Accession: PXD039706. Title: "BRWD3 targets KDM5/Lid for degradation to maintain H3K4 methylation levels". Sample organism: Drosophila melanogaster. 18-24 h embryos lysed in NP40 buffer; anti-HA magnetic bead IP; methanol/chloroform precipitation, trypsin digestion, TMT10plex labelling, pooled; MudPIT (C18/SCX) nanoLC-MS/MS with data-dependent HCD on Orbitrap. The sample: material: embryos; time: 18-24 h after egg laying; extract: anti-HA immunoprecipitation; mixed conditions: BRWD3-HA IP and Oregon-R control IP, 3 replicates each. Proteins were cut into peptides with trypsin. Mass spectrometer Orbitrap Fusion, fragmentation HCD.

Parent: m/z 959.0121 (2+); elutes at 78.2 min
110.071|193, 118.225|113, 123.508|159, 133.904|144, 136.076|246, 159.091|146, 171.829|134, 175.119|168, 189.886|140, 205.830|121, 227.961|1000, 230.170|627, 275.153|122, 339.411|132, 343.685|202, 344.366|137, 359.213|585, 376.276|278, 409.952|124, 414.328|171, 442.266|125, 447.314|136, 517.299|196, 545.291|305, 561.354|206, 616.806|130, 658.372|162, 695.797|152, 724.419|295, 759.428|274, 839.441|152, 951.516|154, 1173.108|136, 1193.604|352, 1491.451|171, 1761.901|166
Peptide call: [+229.1629]-EWLTGYVDYNAK[+229.1629] 99%
PTMs: a TMT 6/10/11-plex tag on the N-terminus and a TMT 6/10/11-plex tag on K12
Formula: C84[13C]8H135N17[15N]2O25
Precursor mass error: +0.6 ppm
Share of listed intensity explained: 49%
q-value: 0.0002
Order taken from the database: G5-V7
Fragment assignments: 376.276 [y1]; 447.314 [y2]; 561.354 [y3]; 724.419 [y4]; 839.441 [y5]; 359.213 [b1]; 545.291 [b2]; 658.372 [b3]; 759.428 [b4]; 1193.604 [b8]; 517.299 [a2]; 136.076 [Imm-Y]; 159.091 [Imm-W]; 230.170 [intact tag]